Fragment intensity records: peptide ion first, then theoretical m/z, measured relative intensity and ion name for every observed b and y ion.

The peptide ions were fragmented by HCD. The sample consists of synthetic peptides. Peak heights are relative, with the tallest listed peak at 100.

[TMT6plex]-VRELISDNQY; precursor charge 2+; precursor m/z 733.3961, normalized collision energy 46
  productMz = 182.081, intensity = 48, assignment = y1
  productMz = 329.239, intensity = 64, assignment = b1
  productMz = 420.779, intensity = 15, assignment = b5 2+
  productMz = 464.295, intensity = 18, assignment = b6 2+
  productMz = 485.340, intensity = 36, assignment = b2
  productMz = 521.808, intensity = 100, assignment = b7 2+
  productMz = 578.830, intensity = 15, assignment = b8 2+
  productMz = 614.382, intensity = 39, assignment = b3
  productMz = 727.466, intensity = 30, assignment = b4
  productMz = 840.550, intensity = 9, assignment = b5
  productMz = 927.582, intensity = 9, assignment = b6
  productMz = 1042.609, intensity = 45, assignment = b7
  productMz = 1156.652, intensity = 12, assignment = b8

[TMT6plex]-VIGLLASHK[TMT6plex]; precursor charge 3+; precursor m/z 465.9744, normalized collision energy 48
  productMz = 257.171, intensity = 23, assignment = y2 2+
  productMz = 300.687, intensity = 3, assignment = y3 2+
  productMz = 329.239, intensity = 51, assignment = b1
  productMz = 376.276, intensity = 65, assignment = y1
  productMz = 442.323, intensity = 26, assignment = b2
  productMz = 499.344, intensity = 100, assignment = b3
  productMz = 513.335, intensity = 12, assignment = y2
  productMz = 600.367, intensity = 7, assignment = y3
  productMz = 612.428, intensity = 39, assignment = b4
  productMz = 671.404, intensity = 3, assignment = y4
  productMz = 725.512, intensity = 7, assignment = b5

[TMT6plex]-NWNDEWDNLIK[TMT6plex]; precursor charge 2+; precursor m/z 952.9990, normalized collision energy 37
  productMz = 344.213, intensity = 62, assignment = b1
  productMz = 376.276, intensity = 100, assignment = y1
  productMz = 489.360, intensity = 39, assignment = y2
  productMz = 530.292, intensity = 22, assignment = b2
  productMz = 602.444, intensity = 17, assignment = y3
  productMz = 644.335, intensity = 18, assignment = b3
  productMz = 716.487, intensity = 54, assignment = y4
  productMz = 759.362, intensity = 73, assignment = b4
  productMz = 831.514, intensity = 20, assignment = y5
  productMz = 888.405, intensity = 41, assignment = b5
  productMz = 1017.593, intensity = 18, assignment = y6
  productMz = 1074.484, intensity = 14, assignment = b6
  productMz = 1146.636, intensity = 18, assignment = y7
  productMz = 1189.511, intensity = 44, assignment = b7
  productMz = 1261.663, intensity = 7, assignment = y8
  productMz = 1303.554, intensity = 33, assignment = b8
  productMz = 1375.706, intensity = 10, assignment = y9
  productMz = 1416.638, intensity = 19, assignment = b9
  productMz = 1529.722, intensity = 9, assignment = b10
  productMz = 1561.785, intensity = 6, assignment = y10

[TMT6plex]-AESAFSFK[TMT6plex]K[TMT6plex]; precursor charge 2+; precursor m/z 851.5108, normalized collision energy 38
  productMz = 301.207, intensity = 73, assignment = b1
  productMz = 376.276, intensity = 100, assignment = y1
  productMz = 430.250, intensity = 99, assignment = b2
  productMz = 517.282, intensity = 57, assignment = b3
  productMz = 557.855, intensity = 17, assignment = y5 2+
  productMz = 588.319, intensity = 62, assignment = b4
  productMz = 593.373, intensity = 12, assignment = y6 2+
  productMz = 636.889, intensity = 14, assignment = y7 2+
  productMz = 663.877, intensity = 30, assignment = b8 2+
  productMz = 701.411, intensity = 11, assignment = y8 2+
  productMz = 733.534, intensity = 48, assignment = y2
  productMz = 735.387, intensity = 52, assignment = b5
  productMz = 822.419, intensity = 38, assignment = b6
  productMz = 880.602, intensity = 28, assignment = y3
  productMz = 967.634, intensity = 44, assignment = y4
  productMz = 969.488, intensity = 15, assignment = b7
  productMz = 1114.703, intensity = 34, assignment = y5
  productMz = 1185.740, intensity = 14, assignment = y6
  productMz = 1272.772, intensity = 39, assignment = y7
  productMz = 1326.746, intensity = 14, assignment = b8
  productMz = 1401.814, intensity = 20, assignment = y8

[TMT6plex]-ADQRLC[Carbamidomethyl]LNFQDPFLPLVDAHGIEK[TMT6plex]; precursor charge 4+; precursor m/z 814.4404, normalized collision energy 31
  productMz = 301.207, intensity = 2, assignment = b1
  productMz = 350.701, intensity = 2, assignment = b4 2+
  productMz = 376.276, intensity = 17, assignment = y1
  productMz = 406.745, intensity = 50, assignment = y5 2+
  productMz = 407.243, intensity = 18, assignment = b5 2+
  productMz = 416.234, intensity = 34, assignment = b2
  productMz = 442.264, intensity = 30, assignment = y6 2+
  productMz = 499.777, intensity = 10, assignment = y7 2+
  productMz = 505.318, intensity = 27, assignment = y2
  productMz = 543.800, intensity = 3, assignment = b7 2+
  productMz = 549.311, intensity = 8, assignment = y8 2+
  productMz = 555.657, intensity = 1, assignment = y13 3+
  productMz = 600.821, intensity = 6, assignment = b8 2+
  productMz = 618.402, intensity = 18, assignment = y3
  productMz = 654.380, intensity = 39, assignment = y10 2+
  productMz = 674.356, intensity = 3, assignment = b9 2+
  productMz = 675.424, intensity = 88, assignment = y4
  productMz = 710.922, intensity = 4, assignment = y11 2+
  productMz = 738.385, intensity = 9, assignment = b10 2+
  productMz = 761.418, intensity = 3, assignment = y18 3+
  productMz = 784.456, intensity = 4, assignment = y12 2+
  productMz = 795.898, intensity = 100, assignment = b11 2+
  productMz = 812.483, intensity = 28, assignment = y5
  productMz = 832.982, intensity = 32, assignment = y13 2+
  productMz = 844.425, intensity = 8, assignment = b12 2+
  productMz = 852.456, intensity = 4, assignment = y20 3+
  productMz = 860.779, intensity = 14, assignment = b20 3+
  productMz = 879.786, intensity = 16, assignment = b21 3+
  productMz = 883.520, intensity = 9, assignment = y6
  productMz = 890.496, intensity = 5, assignment = y14 2+
  productMz = 917.481, intensity = 12, assignment = b22 3+
  productMz = 917.959, intensity = 42, assignment = b13 2+
  productMz = 947.176, intensity = 14, assignment = y22 3+
  productMz = 960.495, intensity = 15, assignment = b23 3+
  productMz = 974.501, intensity = 75, assignment = b14 2+
  productMz = 998.547, intensity = 17, assignment = y7
  productMz = 1023.027, intensity = 3, assignment = b15 2+
  productMz = 1079.569, intensity = 13, assignment = b16 2+
  productMz = 1097.615, intensity = 8, assignment = y8
  productMz = 1129.104, intensity = 5, assignment = b17 2+
  productMz = 1186.617, intensity = 28, assignment = b18 2+
  productMz = 1222.136, intensity = 29, assignment = b19 2+
  productMz = 1307.752, intensity = 13, assignment = y10
  productMz = 1590.790, intensity = 5, assignment = b11

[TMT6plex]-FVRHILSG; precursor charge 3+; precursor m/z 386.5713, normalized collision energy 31
  productMz = 163.071, intensity = 30, assignment = y2
  productMz = 316.708, intensity = 24, assignment = b3 2+
  productMz = 377.239, intensity = 9, assignment = b1
  productMz = 385.237, intensity = 100, assignment = b4 2+
  productMz = 441.779, intensity = 62, assignment = b5 2+
  productMz = 476.307, intensity = 5, assignment = b2
  productMz = 498.321, intensity = 13, assignment = b6 2+
  productMz = 541.837, intensity = 1, assignment = b7 2+
  productMz = 632.408, intensity = 27, assignment = b3
  productMz = 769.467, intensity = 8, assignment = b4
  productMz = 882.551, intensity = 2, assignment = b5

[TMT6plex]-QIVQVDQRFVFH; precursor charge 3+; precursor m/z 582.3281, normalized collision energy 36
  productMz = 120.081, intensity = 15, assignment = imm. F
  productMz = 156.077, intensity = 100, assignment = y1
  productMz = 303.145, intensity = 17, assignment = y2
  productMz = 358.229, intensity = 26, assignment = b1
  productMz = 402.214, intensity = 2, assignment = y3
  productMz = 417.224, intensity = 21, assignment = y6 2+
  productMz = 471.313, intensity = 36, assignment = b2
  productMz = 524.272, intensity = 1, assignment = y8 2+
  productMz = 549.282, intensity = 2, assignment = y4
  productMz = 570.381, intensity = 26, assignment = b3
  productMz = 598.851, intensity = 20, assignment = b8 2+
  productMz = 672.385, intensity = 24, assignment = b9 2+
  productMz = 698.440, intensity = 15, assignment = b4
  productMz = 705.383, intensity = 2, assignment = y5
  productMz = 721.919, intensity = 31, assignment = b10 2+
  productMz = 795.454, intensity = 19, assignment = b11 2+
  productMz = 797.508, intensity = 4, assignment = b5
  productMz = 833.442, intensity = 7, assignment = y6
  productMz = 912.535, intensity = 26, assignment = b6
  productMz = 948.469, intensity = 5, assignment = y7
  productMz = 1040.594, intensity = 1, assignment = b7
  productMz = 1047.537, intensity = 3, assignment = y8
  productMz = 1175.596, intensity = 2, assignment = y9

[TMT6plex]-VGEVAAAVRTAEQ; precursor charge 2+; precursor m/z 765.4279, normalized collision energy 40
  productMz = 147.076, intensity = 43, assignment = y1
  productMz = 276.119, intensity = 10, assignment = y2
  productMz = 329.239, intensity = 100, assignment = b1
  productMz = 347.156, intensity = 3, assignment = y3
  productMz = 386.260, intensity = 36, assignment = b2
  productMz = 448.204, intensity = 6, assignment = y4
  productMz = 515.303, intensity = 92, assignment = b3
  productMz = 541.830, intensity = 20, assignment = b9 2+
  productMz = 592.353, intensity = 5, assignment = b10 2+
  productMz = 604.305, intensity = 9, assignment = y5
  productMz = 614.371, intensity = 46, assignment = b4
  productMz = 627.872, intensity = 6, assignment = b11 2+
  productMz = 685.408, intensity = 59, assignment = b5
  productMz = 692.393, intensity = 22, assignment = b12 2+
  productMz = 703.373, intensity = 6, assignment = y6
  productMz = 756.445, intensity = 65, assignment = b6
  productMz = 774.410, intensity = 8, assignment = y7
  productMz = 827.482, intensity = 66, assignment = b7
  productMz = 845.448, intensity = 13, assignment = y8
  productMz = 916.485, intensity = 23, assignment = y9
  productMz = 926.551, intensity = 18, assignment = b8
  productMz = 1015.553, intensity = 24, assignment = y10
  productMz = 1144.596, intensity = 6, assignment = y11
  productMz = 1201.617, intensity = 49, assignment = y12

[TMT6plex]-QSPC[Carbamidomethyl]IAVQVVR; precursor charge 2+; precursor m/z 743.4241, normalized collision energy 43
  productMz = 175.119, intensity = 100, assignment = y1
  productMz = 274.187, intensity = 14, assignment = y2
  productMz = 358.229, intensity = 92, assignment = b1
  productMz = 373.256, intensity = 13, assignment = y3
  productMz = 445.261, intensity = 57, assignment = b2
  productMz = 501.314, intensity = 12, assignment = y4
  productMz = 671.420, intensity = 15, assignment = y6
  productMz = 702.344, intensity = 68, assignment = b4
  productMz = 784.504, intensity = 10, assignment = y7
  productMz = 815.428, intensity = 27, assignment = b5
  productMz = 886.465, intensity = 43, assignment = b6
  productMz = 944.535, intensity = 6, assignment = y8
  productMz = 985.534, intensity = 12, assignment = b7
  productMz = 1041.587, intensity = 24, assignment = y9
  productMz = 1113.592, intensity = 6, assignment = b8
  productMz = 1128.619, intensity = 14, assignment = y10
  productMz = 1311.729, intensity = 4, assignment = b10

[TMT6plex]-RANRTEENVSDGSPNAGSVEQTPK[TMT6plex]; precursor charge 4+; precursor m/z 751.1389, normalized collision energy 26
  productMz = 237.168, intensity = 16, assignment = y2 2+
  productMz = 287.692, intensity = 6, assignment = y3 2+
  productMz = 351.721, intensity = 3, assignment = y4 2+
  productMz = 376.276, intensity = 7, assignment = y1
  productMz = 416.242, intensity = 2, assignment = y5 2+
  productMz = 465.777, intensity = 1, assignment = y6 2+
  productMz = 473.328, intensity = 100, assignment = y2
  productMz = 501.257, intensity = 1, assignment = b11 3+
  productMz = 543.796, intensity = 1, assignment = b7 2+
  productMz = 574.376, intensity = 27, assignment = y3
  productMz = 619.640, intensity = 8, assignment = b15 3+
  productMz = 643.319, intensity = 8, assignment = b16 3+
  productMz = 662.326, intensity = 14, assignment = b17 3+
  productMz = 678.870, intensity = 2, assignment = y11 2+
  productMz = 691.337, intensity = 20, assignment = b18 3+
  productMz = 702.435, intensity = 19, assignment = y4
  productMz = 724.359, intensity = 8, assignment = b19 3+
  productMz = 750.896, intensity = 12, assignment = y13 2+
  productMz = 751.381, intensity = 42, assignment = b11 2+
  productMz = 767.374, intensity = 36, assignment = b20 3+
  productMz = 779.892, intensity = 1, assignment = b12 2+
  productMz = 810.060, intensity = 30, assignment = b21 3+
  productMz = 811.068, intensity = 7, assignment = y21 3+
  productMz = 823.408, intensity = 16, assignment = b13 2+
  productMz = 831.477, intensity = 21, assignment = y5
  productMz = 843.742, intensity = 41, assignment = b22 3+
  productMz = 928.956, intensity = 9, assignment = b15 2+
  productMz = 930.546, intensity = 3, assignment = y6
  productMz = 964.475, intensity = 10, assignment = b16 2+
  productMz = 992.985, intensity = 9, assignment = b17 2+
  productMz = 1023.003, intensity = 1, assignment = y18 2+
  productMz = 1036.501, intensity = 18, assignment = b18 2+
  productMz = 1074.599, intensity = 1, assignment = y8
  productMz = 1086.036, intensity = 19, assignment = b19 2+
  productMz = 1087.524, intensity = 3, assignment = y19 2+
  productMz = 1150.557, intensity = 18, assignment = b20 2+
  productMz = 1214.586, intensity = 6, assignment = b21 2+
  productMz = 1265.110, intensity = 4, assignment = b22 2+

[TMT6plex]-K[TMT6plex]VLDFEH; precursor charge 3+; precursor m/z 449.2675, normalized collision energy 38
  productMz = 156.077, intensity = 49, assignment = y1
  productMz = 285.119, intensity = 2, assignment = y2
  productMz = 294.218, intensity = 4, assignment = b1 2+
  productMz = 343.752, intensity = 6, assignment = b2 2+
  productMz = 400.294, intensity = 6, assignment = b3 2+
  productMz = 432.188, intensity = 2, assignment = y3
  productMz = 457.807, intensity = 100, assignment = b4 2+
  productMz = 531.342, intensity = 12, assignment = b5 2+
  productMz = 587.428, intensity = 1, assignment = b1
  productMz = 595.863, intensity = 12, assignment = b6 2+
  productMz = 914.608, intensity = 2, assignment = b4

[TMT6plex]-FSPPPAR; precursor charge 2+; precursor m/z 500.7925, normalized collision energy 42
  productMz = 175.119, intensity = 80, assignment = y1
  productMz = 246.156, intensity = 2, assignment = y2
  productMz = 343.209, intensity = 5, assignment = y3
  productMz = 377.239, intensity = 31, assignment = b1
  productMz = 440.262, intensity = 13, assignment = y4
  productMz = 464.271, intensity = 100, assignment = b2
  productMz = 537.314, intensity = 40, assignment = y5
  productMz = 561.323, intensity = 5, assignment = b3
  productMz = 624.346, intensity = 21, assignment = y6
  productMz = 658.376, intensity = 1, assignment = b4

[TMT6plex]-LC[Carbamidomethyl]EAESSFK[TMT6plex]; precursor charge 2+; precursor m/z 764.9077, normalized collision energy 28
  productMz = 343.254, intensity = 100, assignment = b1
  productMz = 376.276, intensity = 69, assignment = y1
  productMz = 503.285, intensity = 31, assignment = b2
  productMz = 523.344, intensity = 35, assignment = y2
  productMz = 610.376, intensity = 28, assignment = y3
  productMz = 632.328, intensity = 67, assignment = b3
  productMz = 697.408, intensity = 74, assignment = y4
  productMz = 703.365, intensity = 34, assignment = b4
  productMz = 826.451, intensity = 39, assignment = y5
  productMz = 832.407, intensity = 57, assignment = b5
  productMz = 897.488, intensity = 59, assignment = y6
  productMz = 919.439, intensity = 19, assignment = b6
  productMz = 1006.471, intensity = 15, assignment = b7
  productMz = 1026.531, intensity = 22, assignment = y7
  productMz = 1153.540, intensity = 12, assignment = b8
  productMz = 1186.561, intensity = 50, assignment = y8

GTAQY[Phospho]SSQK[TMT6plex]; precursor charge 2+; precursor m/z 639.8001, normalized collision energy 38
  productMz = 159.076, intensity = 11, assignment = b2
  productMz = 230.114, intensity = 4, assignment = b3
  productMz = 358.172, intensity = 4, assignment = b4
  productMz = 376.276, intensity = 63, assignment = y1
  productMz = 504.334, intensity = 39, assignment = y2
  productMz = 525.247, intensity = 8, assignment = y6 2+
  productMz = 560.766, intensity = 4, assignment = y7 2+
  productMz = 591.366, intensity = 54, assignment = y3
  productMz = 678.398, intensity = 100, assignment = y4
  productMz = 921.428, intensity = 63, assignment = y5
  productMz = 1049.487, intensity = 3, assignment = y6